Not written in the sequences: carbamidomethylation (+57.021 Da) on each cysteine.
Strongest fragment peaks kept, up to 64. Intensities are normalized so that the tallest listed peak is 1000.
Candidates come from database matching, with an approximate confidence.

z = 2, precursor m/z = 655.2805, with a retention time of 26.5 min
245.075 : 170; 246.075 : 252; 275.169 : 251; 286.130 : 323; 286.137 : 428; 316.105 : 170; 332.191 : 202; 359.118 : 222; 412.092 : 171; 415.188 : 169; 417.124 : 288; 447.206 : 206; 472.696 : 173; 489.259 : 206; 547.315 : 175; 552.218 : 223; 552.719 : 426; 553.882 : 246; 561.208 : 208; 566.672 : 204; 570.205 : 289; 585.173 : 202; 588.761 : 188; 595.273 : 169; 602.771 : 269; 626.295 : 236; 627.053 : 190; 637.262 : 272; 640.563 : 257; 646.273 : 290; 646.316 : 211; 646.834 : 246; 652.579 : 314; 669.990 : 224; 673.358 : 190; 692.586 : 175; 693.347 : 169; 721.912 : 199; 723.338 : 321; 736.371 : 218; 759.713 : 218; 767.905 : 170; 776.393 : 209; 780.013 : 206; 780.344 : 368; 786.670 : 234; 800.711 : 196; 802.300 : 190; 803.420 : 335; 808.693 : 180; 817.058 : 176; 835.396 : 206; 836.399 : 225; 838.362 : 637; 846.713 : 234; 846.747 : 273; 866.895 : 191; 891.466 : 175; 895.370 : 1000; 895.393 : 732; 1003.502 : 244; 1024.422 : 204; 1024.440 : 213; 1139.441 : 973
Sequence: GIDEGDEFN[Deamidated]GGAK, good
PTMs: deamidation on N9 | Precursor error: -0.4 ppm | Explained intensity: 28% | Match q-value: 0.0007 | Species: Candidatus Lokiarchaeum | Neutral mass: 1308.546 Da | Residues whose order the peaks leave open: G1-I2, E7-N9, G11-K13
What each peak is: 275.17 y3 | 286.14 b3 | 332.19 y4 | 415.19 b4 | 417.12 internal-DEGD | 646.27 parent-H2O++ | 723.34 y7 | 838.36 y8 | 895.37 y9 | 1024.42 y10 | 1139.44 y11

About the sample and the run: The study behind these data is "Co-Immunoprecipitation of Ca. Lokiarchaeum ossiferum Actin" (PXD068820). The sample originates from Candidatus Lokiarchaeum ossiferum. The sample: material: formaldehyde-crosslinked cell lysate; treatment: anti-Lokiactin antibody pull-down; extract: immunoprecipitation, on-bead digest. Digestion: trypsin. Acquisition instrument: timsTOF HT.